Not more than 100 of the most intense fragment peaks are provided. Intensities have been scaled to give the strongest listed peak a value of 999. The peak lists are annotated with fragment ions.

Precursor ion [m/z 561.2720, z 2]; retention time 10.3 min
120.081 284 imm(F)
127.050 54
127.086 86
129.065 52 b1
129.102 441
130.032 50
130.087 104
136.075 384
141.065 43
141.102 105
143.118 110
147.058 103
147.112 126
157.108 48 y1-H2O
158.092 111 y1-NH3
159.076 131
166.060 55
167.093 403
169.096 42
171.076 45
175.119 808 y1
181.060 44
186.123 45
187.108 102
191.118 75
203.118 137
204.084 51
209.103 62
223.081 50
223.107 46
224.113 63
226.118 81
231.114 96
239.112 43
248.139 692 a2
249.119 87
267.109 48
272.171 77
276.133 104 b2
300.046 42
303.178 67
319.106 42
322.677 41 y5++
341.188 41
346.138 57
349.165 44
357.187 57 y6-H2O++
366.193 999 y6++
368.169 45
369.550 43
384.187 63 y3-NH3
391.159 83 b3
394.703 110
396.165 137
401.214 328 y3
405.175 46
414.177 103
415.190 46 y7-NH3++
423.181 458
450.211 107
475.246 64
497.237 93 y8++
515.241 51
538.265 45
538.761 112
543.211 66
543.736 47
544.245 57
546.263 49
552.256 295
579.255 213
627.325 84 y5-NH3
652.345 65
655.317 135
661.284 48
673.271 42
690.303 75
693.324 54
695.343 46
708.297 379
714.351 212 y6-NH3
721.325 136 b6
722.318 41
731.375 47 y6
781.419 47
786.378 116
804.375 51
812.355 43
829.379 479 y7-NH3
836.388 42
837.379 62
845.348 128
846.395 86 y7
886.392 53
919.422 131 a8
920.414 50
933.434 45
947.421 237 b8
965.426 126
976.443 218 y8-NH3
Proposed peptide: [Carbamidomethyl]-AFDSSRPER (85%) or something else (15%)
Formula: C46H72N16O17 | Theoretical neutral mass: 1120.5261 Da | Precursor mass error: +3.0 ppm | Neutral mass: 1120.529 Da

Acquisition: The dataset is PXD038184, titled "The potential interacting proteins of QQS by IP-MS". The sample originates from Arabidopsis thaliana. Sample details: material: anthers; time: flower stage 12-15; extract: immunoprecipitate. The proteins had been digested by trypsin. Mass spectrometer: LTQ. Fragmentation method: HCD.